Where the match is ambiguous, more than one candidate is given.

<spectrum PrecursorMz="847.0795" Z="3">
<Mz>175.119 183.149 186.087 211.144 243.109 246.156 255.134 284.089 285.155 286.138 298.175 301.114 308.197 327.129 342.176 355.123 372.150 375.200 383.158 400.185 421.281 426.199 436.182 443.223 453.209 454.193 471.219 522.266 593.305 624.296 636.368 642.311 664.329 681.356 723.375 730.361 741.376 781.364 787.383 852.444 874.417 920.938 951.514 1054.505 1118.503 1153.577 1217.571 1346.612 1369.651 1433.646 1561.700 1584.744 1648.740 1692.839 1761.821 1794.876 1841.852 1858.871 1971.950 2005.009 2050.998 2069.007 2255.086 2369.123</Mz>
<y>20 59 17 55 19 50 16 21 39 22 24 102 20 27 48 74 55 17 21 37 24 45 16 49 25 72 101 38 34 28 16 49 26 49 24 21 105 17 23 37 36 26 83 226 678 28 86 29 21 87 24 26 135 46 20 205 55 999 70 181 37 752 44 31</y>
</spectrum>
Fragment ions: 175.119 [y_1 +R]; 246.156 [y_2 +A]; 375.200 [y_3 +E]; 522.266 [y_4 +F]; 593.305 [y_5 +A]; 730.361 [y_6 +H]; 787.383 [y_7 +G]; 874.417 [y_8 +S]; 1118.503 [y_10 +PM(ox)]; 1217.571 [y_11 +V]; 1346.612 [y_12 +E]; 1433.646 [y_13 +S]; 1561.700 [y_14 +Q]; 1648.740 [y_15 +S]; 1761.821 [y_16 +L]; 1858.871 [y_17 +P]; 1971.950 [y_18 +L]; 2069.007 [y_19 +P]; 2255.086 [y_21 +GE]; 2369.123 [y_22 +N]; 285.155 [b_3 +VAN]; 342.176 [b_4 +G]; 471.219 [b_5 +E]; 681.356 [b_7 +PL]; 1054.505 [y_10-CH4SO]; 1153.577 [y_11-CH4SO]; 1369.651 [y_13-CH4SO]; 1584.744 [y_15-CH4SO]; 1794.876 [y_17-CH4SO]; 1841.852 [y_17-NH3]; 920.938 [y_17-H2O++]; 2005.009 [y_19-CH4SO]; 2050.998 [y_19-H2O]; 453.209 [b_5-H2O]; 454.193 [b_5-NH3]; 664.329 [b_7-NH3]; 443.223 [a_5]; 183.149 [int PL-CO]; 186.087 [int AN]; 211.144 [int PL]; 243.109 [int ANG]; 298.175 [int PLS]; 301.114 [int NGE]; 308.197 [int PLP]; 372.150 [int ANGE]; 421.281 [int PLPL]; 636.368 [int PLPLSQ]; 642.311 [int PLSQSE]
What it could be:
* VANGEPLPLSQSEVPM(ox)SGHAFEAR | secure, 99%
Modified residues: oxidation on M16
Chemical formula: C109H171N31O37S
Monoisotopic mass: 2538.2173 Da
Precursor error: -0.2 ppm
Bond coverage: 21 of 23
Neutral mass: 2538.217 Da

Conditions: The analysed material came from Arabidopsis thaliana. Experimental condition: strain: Col-0; material: root; treatment: biotin 150 µM, 1 h; extract: streptavidin pull-down of biotinylated proteins. Digestion: trypsin. The mass spectrometer was Q Exactive HF. These are deconvoluted peaks, so an ion of higher charge, the precursor included, can appear at its 1+ m/z.